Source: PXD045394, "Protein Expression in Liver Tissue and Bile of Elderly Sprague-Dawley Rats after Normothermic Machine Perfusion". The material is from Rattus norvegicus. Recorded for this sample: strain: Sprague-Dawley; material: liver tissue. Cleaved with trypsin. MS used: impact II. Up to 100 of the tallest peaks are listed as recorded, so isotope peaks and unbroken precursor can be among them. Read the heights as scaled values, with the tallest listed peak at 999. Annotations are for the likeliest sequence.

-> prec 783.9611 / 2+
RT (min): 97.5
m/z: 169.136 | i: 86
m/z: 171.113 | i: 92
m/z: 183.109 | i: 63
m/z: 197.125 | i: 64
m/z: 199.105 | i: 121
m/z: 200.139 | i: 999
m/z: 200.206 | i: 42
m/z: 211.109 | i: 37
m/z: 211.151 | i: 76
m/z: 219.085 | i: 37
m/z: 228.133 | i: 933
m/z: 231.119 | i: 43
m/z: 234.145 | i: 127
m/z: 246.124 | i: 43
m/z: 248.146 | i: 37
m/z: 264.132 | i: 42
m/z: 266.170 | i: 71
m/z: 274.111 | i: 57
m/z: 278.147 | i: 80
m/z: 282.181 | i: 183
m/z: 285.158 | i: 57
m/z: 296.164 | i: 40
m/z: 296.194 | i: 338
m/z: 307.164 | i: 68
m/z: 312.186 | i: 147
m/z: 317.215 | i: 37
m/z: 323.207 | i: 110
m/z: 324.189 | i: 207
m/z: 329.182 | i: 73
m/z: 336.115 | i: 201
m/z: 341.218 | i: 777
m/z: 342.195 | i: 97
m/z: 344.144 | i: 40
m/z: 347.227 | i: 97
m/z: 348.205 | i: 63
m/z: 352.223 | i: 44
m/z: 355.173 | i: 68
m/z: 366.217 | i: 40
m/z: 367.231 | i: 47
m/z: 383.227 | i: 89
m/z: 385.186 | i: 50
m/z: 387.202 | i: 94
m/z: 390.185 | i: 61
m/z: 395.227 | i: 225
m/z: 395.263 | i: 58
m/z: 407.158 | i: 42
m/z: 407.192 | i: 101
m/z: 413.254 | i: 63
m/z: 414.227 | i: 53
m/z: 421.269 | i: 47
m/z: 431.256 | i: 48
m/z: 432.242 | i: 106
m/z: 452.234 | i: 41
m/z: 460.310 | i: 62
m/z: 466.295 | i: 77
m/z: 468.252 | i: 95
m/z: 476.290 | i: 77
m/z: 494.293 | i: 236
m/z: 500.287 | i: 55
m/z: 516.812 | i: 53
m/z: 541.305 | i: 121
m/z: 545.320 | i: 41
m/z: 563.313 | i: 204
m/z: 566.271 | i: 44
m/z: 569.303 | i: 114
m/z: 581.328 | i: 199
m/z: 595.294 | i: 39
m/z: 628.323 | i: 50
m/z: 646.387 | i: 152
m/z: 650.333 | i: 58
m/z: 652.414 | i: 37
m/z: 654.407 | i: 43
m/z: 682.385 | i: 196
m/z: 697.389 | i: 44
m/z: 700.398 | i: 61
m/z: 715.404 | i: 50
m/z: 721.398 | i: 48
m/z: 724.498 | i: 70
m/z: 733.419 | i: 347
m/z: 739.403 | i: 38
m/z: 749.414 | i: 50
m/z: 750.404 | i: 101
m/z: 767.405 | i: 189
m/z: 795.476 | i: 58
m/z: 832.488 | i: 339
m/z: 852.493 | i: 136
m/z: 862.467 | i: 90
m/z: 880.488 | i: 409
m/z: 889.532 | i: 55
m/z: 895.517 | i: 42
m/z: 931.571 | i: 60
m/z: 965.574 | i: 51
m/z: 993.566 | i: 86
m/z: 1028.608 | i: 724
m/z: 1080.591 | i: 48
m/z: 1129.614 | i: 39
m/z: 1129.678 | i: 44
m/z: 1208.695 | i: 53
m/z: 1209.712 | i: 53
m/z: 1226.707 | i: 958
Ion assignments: y2 (234.145), y3 (347.227), y4 (460.310), y5 (646.387), y6 (733.419), y7 (832.488), y9 (1028.608), y11 (1226.707), b2 (228.133), b3 (341.218), y6-H2O (715.404), y11-H2O (1208.695), b2-NH3 (211.109), b3-H2O (323.207), b3-NH3 (324.189), a2 (200.139), int. PT-CO (171.113), int. PT (199.105), int. PVV (296.194), int. PVVS (383.227), int. SWL (387.202), int. PTPV (395.227), int. WLI (413.254), int. PTPVV (494.293), int. SWLI (500.287), int. PVVSW (569.303), int. PTPVVS (581.328), int. PVVSWL (682.385)
What it could be: {"NLLPTPVVSWLISK": "99%"}
Modifications: none
Calculated monoisotopic mass: 1565.9181 Da
Precursor mass error: -6.7 ppm
Bond coverage: 9 of 13
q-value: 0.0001
From protein: Flavin-containing monooxygenase 1 (Fmo1, P36365)
Species: Rattus norvegicus